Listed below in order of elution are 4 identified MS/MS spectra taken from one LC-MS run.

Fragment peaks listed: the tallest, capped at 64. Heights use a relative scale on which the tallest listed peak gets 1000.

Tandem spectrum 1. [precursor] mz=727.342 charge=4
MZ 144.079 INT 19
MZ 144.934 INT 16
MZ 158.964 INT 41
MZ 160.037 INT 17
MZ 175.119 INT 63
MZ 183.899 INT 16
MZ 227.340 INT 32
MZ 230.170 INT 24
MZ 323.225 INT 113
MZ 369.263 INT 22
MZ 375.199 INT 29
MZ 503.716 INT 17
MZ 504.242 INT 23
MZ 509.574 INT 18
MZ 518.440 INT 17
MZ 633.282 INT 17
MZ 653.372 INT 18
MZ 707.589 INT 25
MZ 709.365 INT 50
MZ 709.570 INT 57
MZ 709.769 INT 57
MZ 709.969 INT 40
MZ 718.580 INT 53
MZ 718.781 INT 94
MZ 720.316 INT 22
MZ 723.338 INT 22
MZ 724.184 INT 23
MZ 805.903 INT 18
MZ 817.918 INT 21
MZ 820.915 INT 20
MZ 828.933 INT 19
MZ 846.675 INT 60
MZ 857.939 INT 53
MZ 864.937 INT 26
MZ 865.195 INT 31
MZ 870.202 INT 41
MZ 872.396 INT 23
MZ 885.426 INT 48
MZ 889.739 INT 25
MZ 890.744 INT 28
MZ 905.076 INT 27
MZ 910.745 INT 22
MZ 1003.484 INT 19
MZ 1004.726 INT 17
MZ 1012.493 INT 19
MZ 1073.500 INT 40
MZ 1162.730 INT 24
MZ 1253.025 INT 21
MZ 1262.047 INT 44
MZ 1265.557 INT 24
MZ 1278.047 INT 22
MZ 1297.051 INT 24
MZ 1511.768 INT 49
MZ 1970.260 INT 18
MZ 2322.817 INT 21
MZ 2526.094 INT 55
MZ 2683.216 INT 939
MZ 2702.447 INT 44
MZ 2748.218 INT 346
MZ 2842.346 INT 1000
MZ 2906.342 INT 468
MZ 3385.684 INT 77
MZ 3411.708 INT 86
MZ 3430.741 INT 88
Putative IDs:
#1 (+304.21)-K(+304.21)EEEEEEEENRM(+15.99)SEEAER: fairly high
Assigned peaks:
MZ 144.079 INT 19 = ?
MZ 144.934 INT 16 = ?
MZ 158.964 INT 41 = ?
MZ 160.037 INT 17 = ?
MZ 175.119 INT 63 = y(1)
MZ 183.899 INT 16 = ?
MZ 227.340 INT 32 = ?
MZ 230.170 INT 24 = ?
MZ 323.225 INT 113 = ?
MZ 369.263 INT 22 = b(1)^2
MZ 375.199 INT 29 = y(3)
MZ 503.716 INT 17 = y(8)-NH3^2
MZ 504.242 INT 23 = y(4)
MZ 509.574 INT 18 = ?
MZ 518.440 INT 17 = ?
MZ 633.282 INT 17 = y(5)
MZ 653.372 INT 18 = ?
MZ 707.589 INT 25 = ?
MZ 709.365 INT 50 = ?
MZ 709.570 INT 57 = ?
MZ 709.769 INT 57 = ?
MZ 709.969 INT 40 = ?
MZ 718.580 INT 53 = ?
MZ 718.781 INT 94 = ?
MZ 720.316 INT 22 = y(6)
MZ 723.338 INT 22 = ?
MZ 724.184 INT 23 = ?
MZ 805.903 INT 18 = ?
MZ 817.918 INT 21 = ?
MZ 820.915 INT 20 = b(8)^2
MZ 828.933 INT 19 = ?
MZ 846.675 INT 60 = ?
MZ 857.939 INT 53 = ?
MZ 864.937 INT 26 = ?
MZ 865.195 INT 31 = ?
MZ 870.202 INT 41 = ?
MZ 872.396 INT 23 = ?
MZ 885.426 INT 48 = b(9)^2
MZ 889.739 INT 25 = ?
MZ 890.744 INT 28 = ?
MZ 905.076 INT 27 = ?
MZ 910.745 INT 22 = ?
MZ 1003.484 INT 19 = ?
MZ 1004.726 INT 17 = ?
MZ 1012.493 INT 19 = ?
MZ 1073.500 INT 40 = y(9)-CH4SO
MZ 1162.730 INT 24 = ?
MZ 1253.025 INT 21 = ?
MZ 1262.047 INT 44 = ?
MZ 1265.557 INT 24 = ?
MZ 1278.047 INT 22 = ?
MZ 1297.051 INT 24 = ?
MZ 1511.768 INT 49 = b(7)
MZ 1970.260 INT 18 = ?
MZ 2322.817 INT 21 = ?
MZ 2526.094 INT 55 = ?
MZ 2683.216 INT 939 = ?
MZ 2702.447 INT 44 = ?
MZ 2748.218 INT 346 = ?
MZ 2842.346 INT 1000 = ?
MZ 2906.342 INT 468 = p
MZ 3385.684 INT 77 = ?
MZ 3411.708 INT 86 = ?
MZ 3430.741 INT 88 = ?

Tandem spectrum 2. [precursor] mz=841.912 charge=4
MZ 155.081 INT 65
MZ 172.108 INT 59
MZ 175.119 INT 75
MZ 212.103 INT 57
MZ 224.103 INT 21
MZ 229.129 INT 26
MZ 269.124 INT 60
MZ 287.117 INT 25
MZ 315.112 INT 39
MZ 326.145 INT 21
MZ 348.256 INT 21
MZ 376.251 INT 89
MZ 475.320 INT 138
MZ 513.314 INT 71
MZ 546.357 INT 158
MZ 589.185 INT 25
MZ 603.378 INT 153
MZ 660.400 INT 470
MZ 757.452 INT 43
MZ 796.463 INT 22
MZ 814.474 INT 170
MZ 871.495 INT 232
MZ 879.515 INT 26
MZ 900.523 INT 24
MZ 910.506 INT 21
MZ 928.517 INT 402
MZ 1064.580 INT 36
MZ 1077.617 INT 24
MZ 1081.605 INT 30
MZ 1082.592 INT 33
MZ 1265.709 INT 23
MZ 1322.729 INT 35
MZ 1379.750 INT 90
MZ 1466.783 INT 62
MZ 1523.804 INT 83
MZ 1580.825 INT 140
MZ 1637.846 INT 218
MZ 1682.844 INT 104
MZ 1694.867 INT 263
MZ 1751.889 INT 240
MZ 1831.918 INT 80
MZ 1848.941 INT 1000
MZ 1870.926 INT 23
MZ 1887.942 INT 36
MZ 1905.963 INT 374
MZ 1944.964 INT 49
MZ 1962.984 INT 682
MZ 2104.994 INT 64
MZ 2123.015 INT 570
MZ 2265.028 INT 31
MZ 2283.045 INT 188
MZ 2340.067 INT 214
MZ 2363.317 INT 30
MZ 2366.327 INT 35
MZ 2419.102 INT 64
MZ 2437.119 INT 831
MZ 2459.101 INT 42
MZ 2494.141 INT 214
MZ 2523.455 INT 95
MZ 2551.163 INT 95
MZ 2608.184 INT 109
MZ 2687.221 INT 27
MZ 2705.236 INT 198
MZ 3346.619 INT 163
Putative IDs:
#1 (+304.21)-AVAGGPGGGPGC(+57.02)C(+57.02)GGPGGGGGSGGGGGPTGGLRPLQR: high
Assigned peaks:
MZ 155.081 INT 65 = internal-GP
MZ 172.108 INT 59 = ?
MZ 175.119 INT 75 = y(1)
MZ 212.103 INT 57 = internal-GGP
MZ 224.103 INT 21 = ?
MZ 229.129 INT 26 = ?
MZ 269.124 INT 60 = internal-GGPG
MZ 287.117 INT 25 = ?
MZ 315.112 INT 39 = internal-PGC(+57.02)
MZ 326.145 INT 21 = internal-PGGGG
MZ 348.256 INT 21 = a(1)
MZ 376.251 INT 89 = b(1)
MZ 475.320 INT 138 = b(2)
MZ 513.314 INT 71 = y(4)
MZ 546.357 INT 158 = b(3)
MZ 589.185 INT 25 = internal-PGC(+57.02)C(+57.02)GG
MZ 603.378 INT 153 = b(4)
MZ 660.400 INT 470 = b(5)
MZ 757.452 INT 43 = b(6)
MZ 796.463 INT 22 = b(7)-H2O
MZ 814.474 INT 170 = b(7)
MZ 871.495 INT 232 = b(8)
MZ 879.515 INT 26 = y(8)-NH3
MZ 900.523 INT 24 = a(9)
MZ 910.506 INT 21 = b(9)-H2O
MZ 928.517 INT 402 = b(9)
MZ 1064.580 INT 36 = b(11)-H2O
MZ 1077.617 INT 24 = y(10)-NH3
MZ 1081.605 INT 30 = ?
MZ 1082.592 INT 33 = b(11)
MZ 1265.709 INT 23 = y(13)
MZ 1322.729 INT 35 = y(14)
MZ 1379.750 INT 90 = y(15)
MZ 1466.783 INT 62 = y(16)
MZ 1523.804 INT 83 = y(17)
MZ 1580.825 INT 140 = y(18)
MZ 1637.846 INT 218 = y(19)
MZ 1682.844 INT 104 = ?
MZ 1694.867 INT 263 = y(20)
MZ 1751.889 INT 240 = y(21)
MZ 1831.918 INT 80 = y(22)-NH3
MZ 1848.941 INT 1000 = y(22)
MZ 1870.926 INT 23 = ?
MZ 1887.942 INT 36 = y(23)-H2O
MZ 1905.963 INT 374 = y(23)
MZ 1944.964 INT 49 = y(24)-H2O
MZ 1962.984 INT 682 = y(24)
MZ 2104.994 INT 64 = y(25)-H2O
MZ 2123.015 INT 570 = y(25)
MZ 2265.028 INT 31 = y(26)-H2O
MZ 2283.045 INT 188 = y(26)
MZ 2340.067 INT 214 = y(27)
MZ 2363.317 INT 30 = ?
MZ 2366.327 INT 35 = ?
MZ 2419.102 INT 64 = y(28)-H2O
MZ 2437.119 INT 831 = y(28)
MZ 2459.101 INT 42 = ?
MZ 2494.141 INT 214 = y(29)
MZ 2523.455 INT 95 = ?
MZ 2551.163 INT 95 = y(30)
MZ 2608.184 INT 109 = y(31)
MZ 2687.221 INT 27 = y(32)-H2O
MZ 2705.236 INT 198 = y(32)
MZ 3346.619 INT 163 = ?

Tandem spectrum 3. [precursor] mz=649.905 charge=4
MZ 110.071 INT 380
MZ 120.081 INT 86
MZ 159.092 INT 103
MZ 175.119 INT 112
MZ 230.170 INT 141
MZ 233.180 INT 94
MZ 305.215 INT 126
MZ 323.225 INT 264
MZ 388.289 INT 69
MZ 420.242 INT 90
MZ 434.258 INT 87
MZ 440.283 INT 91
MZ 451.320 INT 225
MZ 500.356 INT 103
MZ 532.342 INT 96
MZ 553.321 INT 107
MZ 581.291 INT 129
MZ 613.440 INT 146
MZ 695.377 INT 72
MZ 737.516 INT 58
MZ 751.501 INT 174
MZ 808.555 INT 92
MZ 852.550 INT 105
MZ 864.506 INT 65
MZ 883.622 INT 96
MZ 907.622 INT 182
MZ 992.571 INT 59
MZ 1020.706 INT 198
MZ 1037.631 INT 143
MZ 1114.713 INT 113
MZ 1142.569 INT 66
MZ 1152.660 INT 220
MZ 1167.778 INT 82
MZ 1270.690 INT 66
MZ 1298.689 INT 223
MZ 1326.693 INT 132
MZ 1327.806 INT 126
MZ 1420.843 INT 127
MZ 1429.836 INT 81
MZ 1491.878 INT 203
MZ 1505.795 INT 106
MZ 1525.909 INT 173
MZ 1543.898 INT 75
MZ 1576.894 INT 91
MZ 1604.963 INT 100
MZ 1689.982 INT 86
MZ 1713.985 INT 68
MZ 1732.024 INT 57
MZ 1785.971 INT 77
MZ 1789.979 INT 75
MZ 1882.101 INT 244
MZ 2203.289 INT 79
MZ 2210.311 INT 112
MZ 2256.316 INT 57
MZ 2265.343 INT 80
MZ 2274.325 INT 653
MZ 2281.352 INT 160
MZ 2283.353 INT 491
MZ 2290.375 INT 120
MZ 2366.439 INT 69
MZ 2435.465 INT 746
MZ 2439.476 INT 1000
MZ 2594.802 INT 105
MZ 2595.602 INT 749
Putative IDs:
#1 (+304.21)-K(+304.21)AVIFC(+57.02)LSADK(+304.21)K(+304.21): fairly high
Assigned peaks:
MZ 110.071 INT 380 = ?
MZ 120.081 INT 86 = F immonium
MZ 159.092 INT 103 = ?
MZ 175.119 INT 112 = ?
MZ 230.170 INT 141 = ?
MZ 233.180 INT 94 = ?
MZ 305.215 INT 126 = tag ion
MZ 323.225 INT 264 = ?
MZ 388.289 INT 69 = ?
MZ 420.242 INT 90 = ?
MZ 434.258 INT 87 = ?
MZ 440.283 INT 91 = ?
MZ 451.320 INT 225 = y(1)
MZ 500.356 INT 103 = ?
MZ 532.342 INT 96 = ?
MZ 553.321 INT 107 = ?
MZ 581.291 INT 129 = ?
MZ 613.440 INT 146 = ?
MZ 695.377 INT 72 = ?
MZ 737.516 INT 58 = b(1)
MZ 751.501 INT 174 = ?
MZ 808.555 INT 92 = b(2)
MZ 852.550 INT 105 = ?
MZ 864.506 INT 65 = ?
MZ 883.622 INT 96 = y(2)
MZ 907.622 INT 182 = b(3)
MZ 992.571 INT 59 = ?
MZ 1020.706 INT 198 = b(4)
MZ 1037.631 INT 143 = ?
MZ 1114.713 INT 113 = ?
MZ 1142.569 INT 66 = ?
MZ 1152.660 INT 220 = ?
MZ 1167.778 INT 82 = b(5)
MZ 1270.690 INT 66 = ?
MZ 1298.689 INT 223 = ?
MZ 1326.693 INT 132 = ?
MZ 1327.806 INT 126 = b(6)
MZ 1420.843 INT 127 = ?
MZ 1429.836 INT 81 = y(7)
MZ 1491.878 INT 203 = ?
MZ 1505.795 INT 106 = ?
MZ 1525.909 INT 173 = ?
MZ 1543.898 INT 75 = ?
MZ 1576.894 INT 91 = y(8)
MZ 1604.963 INT 100 = ?
MZ 1689.982 INT 86 = y(9)
MZ 1713.985 INT 68 = b(10)
MZ 1732.024 INT 57 = ?
MZ 1785.971 INT 77 = ?
MZ 1789.979 INT 75 = ?
MZ 1882.101 INT 244 = ?
MZ 2203.289 INT 79 = ?
MZ 2210.311 INT 112 = ?
MZ 2256.316 INT 57 = ?
MZ 2265.343 INT 80 = ?
MZ 2274.325 INT 653 = ?
MZ 2281.352 INT 160 = ?
MZ 2283.353 INT 491 = ?
MZ 2290.375 INT 120 = ?
MZ 2366.439 INT 69 = ?
MZ 2435.465 INT 746 = ?
MZ 2439.476 INT 1000 = ?
MZ 2594.802 INT 105 = ?
MZ 2595.602 INT 749 = ?

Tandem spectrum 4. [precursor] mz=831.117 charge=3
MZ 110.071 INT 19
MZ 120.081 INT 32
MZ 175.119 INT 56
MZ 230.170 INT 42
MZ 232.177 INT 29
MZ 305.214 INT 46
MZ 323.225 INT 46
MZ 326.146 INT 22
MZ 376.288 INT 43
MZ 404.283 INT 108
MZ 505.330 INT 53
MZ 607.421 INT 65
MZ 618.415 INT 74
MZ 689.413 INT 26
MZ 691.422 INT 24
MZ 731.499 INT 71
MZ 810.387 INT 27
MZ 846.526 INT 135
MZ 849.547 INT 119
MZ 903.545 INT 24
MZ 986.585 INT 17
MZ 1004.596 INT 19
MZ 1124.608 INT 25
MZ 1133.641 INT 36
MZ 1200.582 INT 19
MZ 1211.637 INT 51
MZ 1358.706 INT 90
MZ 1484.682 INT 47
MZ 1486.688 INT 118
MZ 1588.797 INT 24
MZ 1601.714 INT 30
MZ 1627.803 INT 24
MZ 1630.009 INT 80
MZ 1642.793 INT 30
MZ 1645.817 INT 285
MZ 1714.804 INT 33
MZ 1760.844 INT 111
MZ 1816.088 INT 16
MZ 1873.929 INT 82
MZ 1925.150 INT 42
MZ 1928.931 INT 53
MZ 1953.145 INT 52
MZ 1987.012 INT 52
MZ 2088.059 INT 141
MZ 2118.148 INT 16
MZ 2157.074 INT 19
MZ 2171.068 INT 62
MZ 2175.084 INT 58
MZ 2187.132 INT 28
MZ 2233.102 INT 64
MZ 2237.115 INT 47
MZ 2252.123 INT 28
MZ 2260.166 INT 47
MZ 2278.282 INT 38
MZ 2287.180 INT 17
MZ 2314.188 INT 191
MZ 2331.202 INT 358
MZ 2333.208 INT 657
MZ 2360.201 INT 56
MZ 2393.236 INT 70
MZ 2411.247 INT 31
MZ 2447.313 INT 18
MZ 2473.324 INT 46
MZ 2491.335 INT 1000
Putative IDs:
#1 (+304.21)-VTLLDGTEFSC(+57.02)DLEK(+304.21)R: high
Assigned peaks:
MZ 110.071 INT 19 = ?
MZ 120.081 INT 32 = F immonium
MZ 175.119 INT 56 = y(1)
MZ 230.170 INT 42 = ?
MZ 232.177 INT 29 = ?
MZ 305.214 INT 46 = tag ion
MZ 323.225 INT 46 = ?
MZ 326.146 INT 22 = ?
MZ 376.288 INT 43 = a(1)
MZ 404.283 INT 108 = b(1)
MZ 505.330 INT 53 = b(2)
MZ 607.421 INT 65 = y(2)
MZ 618.415 INT 74 = b(3)
MZ 689.413 INT 26 = ?
MZ 691.422 INT 24 = ?
MZ 731.499 INT 71 = b(4)
MZ 810.387 INT 27 = ?
MZ 846.526 INT 135 = b(5)
MZ 849.547 INT 119 = y(4)
MZ 903.545 INT 24 = b(6)
MZ 986.585 INT 17 = b(7)-H2O
MZ 1004.596 INT 19 = b(7)
MZ 1124.608 INT 25 = y(6)
MZ 1133.641 INT 36 = b(8)
MZ 1200.582 INT 19 = ?
MZ 1211.637 INT 51 = y(7)
MZ 1358.706 INT 90 = y(8)
MZ 1484.682 INT 47 = ?
MZ 1486.688 INT 118 = ?
MZ 1588.797 INT 24 = y(10)
MZ 1601.714 INT 30 = ?
MZ 1627.803 INT 24 = y(11)-H2O
MZ 1630.009 INT 80 = ?
MZ 1642.793 INT 30 = b(12)
MZ 1645.817 INT 285 = y(11)
MZ 1714.804 INT 33 = ?
MZ 1760.844 INT 111 = y(12)
MZ 1816.088 INT 16 = ?
MZ 1873.929 INT 82 = y(13)
MZ 1925.150 INT 42 = ?
MZ 1928.931 INT 53 = ?
MZ 1953.145 INT 52 = ?
MZ 1987.012 INT 52 = y(14)
MZ 2088.059 INT 141 = y(15)
MZ 2118.148 INT 16 = ?
MZ 2157.074 INT 19 = ?
MZ 2171.068 INT 62 = ?
MZ 2175.084 INT 58 = ?
MZ 2187.132 INT 28 = ?
MZ 2233.102 INT 64 = ?
MZ 2237.115 INT 47 = ?
MZ 2252.123 INT 28 = ?
MZ 2260.166 INT 47 = ?
MZ 2278.282 INT 38 = ?
MZ 2287.180 INT 17 = ?
MZ 2314.188 INT 191 = ?
MZ 2331.202 INT 358 = ?
MZ 2333.208 INT 657 = ?
MZ 2360.201 INT 56 = ?
MZ 2393.236 INT 70 = ?
MZ 2411.247 INT 31 = ?
MZ 2447.313 INT 18 = ?
MZ 2473.324 INT 46 = ?
MZ 2491.335 INT 1000 = p

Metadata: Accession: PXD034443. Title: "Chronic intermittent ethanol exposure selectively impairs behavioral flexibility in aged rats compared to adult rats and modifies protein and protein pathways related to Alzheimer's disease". Material from Rattus norvegicus was analysed. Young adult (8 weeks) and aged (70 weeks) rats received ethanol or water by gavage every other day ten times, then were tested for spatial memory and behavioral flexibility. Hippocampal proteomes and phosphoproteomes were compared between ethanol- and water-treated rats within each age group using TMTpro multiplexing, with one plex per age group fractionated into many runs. Conditions of this sample: material: hippocampus; time: aged (70 weeks old at start); tmt mix: ethanol gavage and water gavage rats; fraction: 3. The peptides result from digestion with trypsin. Analysis was carried out on Q Exactive HF.